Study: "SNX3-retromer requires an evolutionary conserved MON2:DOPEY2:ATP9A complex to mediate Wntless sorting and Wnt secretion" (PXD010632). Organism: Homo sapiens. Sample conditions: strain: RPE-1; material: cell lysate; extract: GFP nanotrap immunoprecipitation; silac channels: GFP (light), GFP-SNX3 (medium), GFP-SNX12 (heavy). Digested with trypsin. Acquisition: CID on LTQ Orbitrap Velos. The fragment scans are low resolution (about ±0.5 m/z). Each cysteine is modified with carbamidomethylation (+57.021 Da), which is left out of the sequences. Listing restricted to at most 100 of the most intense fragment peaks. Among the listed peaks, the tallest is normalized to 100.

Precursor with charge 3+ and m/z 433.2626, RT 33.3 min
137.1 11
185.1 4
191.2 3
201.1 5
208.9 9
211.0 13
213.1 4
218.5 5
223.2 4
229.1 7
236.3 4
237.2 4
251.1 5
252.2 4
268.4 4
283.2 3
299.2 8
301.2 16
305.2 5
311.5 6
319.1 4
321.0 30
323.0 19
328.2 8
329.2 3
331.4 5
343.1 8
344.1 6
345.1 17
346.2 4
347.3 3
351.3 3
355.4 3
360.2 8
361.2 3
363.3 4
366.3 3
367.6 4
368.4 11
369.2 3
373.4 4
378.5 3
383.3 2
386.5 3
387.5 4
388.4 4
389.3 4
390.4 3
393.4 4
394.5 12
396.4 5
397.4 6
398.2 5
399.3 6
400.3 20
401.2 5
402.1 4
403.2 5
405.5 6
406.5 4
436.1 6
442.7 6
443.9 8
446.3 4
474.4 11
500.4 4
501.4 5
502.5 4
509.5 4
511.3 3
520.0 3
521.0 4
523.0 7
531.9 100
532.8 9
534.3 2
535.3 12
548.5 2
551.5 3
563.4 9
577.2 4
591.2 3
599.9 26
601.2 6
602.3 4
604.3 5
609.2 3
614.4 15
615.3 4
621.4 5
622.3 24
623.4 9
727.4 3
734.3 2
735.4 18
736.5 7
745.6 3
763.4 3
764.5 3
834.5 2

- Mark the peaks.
  y1 185.1
b2 236.3
y2 299.2
y6^2 368.4
y10^3 400.3
y8^2 474.4
y9^2 531.9
y4 535.3
b5 563.4
y10^2 599.9
y5 622.3
y5 13C 623.4
y6 735.4
y6 13C 736.5
y7 834.5

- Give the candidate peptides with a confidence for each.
  VK(+8)DLVLSVHNR(+10)
Match probability: 99%
Other contenders: none